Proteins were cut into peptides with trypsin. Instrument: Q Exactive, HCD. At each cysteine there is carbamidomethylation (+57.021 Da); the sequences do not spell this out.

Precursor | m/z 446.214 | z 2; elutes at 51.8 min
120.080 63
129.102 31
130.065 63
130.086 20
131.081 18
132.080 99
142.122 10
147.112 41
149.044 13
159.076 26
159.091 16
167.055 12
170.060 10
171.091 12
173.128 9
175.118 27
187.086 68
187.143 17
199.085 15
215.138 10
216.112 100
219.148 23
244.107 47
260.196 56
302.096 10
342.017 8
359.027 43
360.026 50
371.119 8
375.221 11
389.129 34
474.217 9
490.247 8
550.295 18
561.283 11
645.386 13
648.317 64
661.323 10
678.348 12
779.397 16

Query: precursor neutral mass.
M = (m/z − 1.00728) × 2 = 890.413 Da.

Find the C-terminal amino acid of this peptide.
That is lysine (K).

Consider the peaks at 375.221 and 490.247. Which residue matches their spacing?
Peak-to-peak difference 115.026; matches aspartate (D), residue mass 115.027.

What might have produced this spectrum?
WGASDDIK (0.99)

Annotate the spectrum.
* 147.112 = y1
* 260.196 = y2
* 375.221 = y3
* 490.247 = y4
* 648.317 = y6
* 244.107 = b2
* 129.102 = y1-H2O
* 130.086 = y1-NH3
* 216.112 = a2
* 389.129 = int(ASDD)
* 159.091 = W immonium

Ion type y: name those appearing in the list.
y1, y2, y3, y4 and y6.

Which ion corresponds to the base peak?
At m/z 216.112: a2, corresponding to the first 2 residues (WG), charge 1+, minus CO.

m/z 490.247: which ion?
Ion: y4. m/z: 490.247. Corresponds to the last 4 residues (DDIK), charge 1+.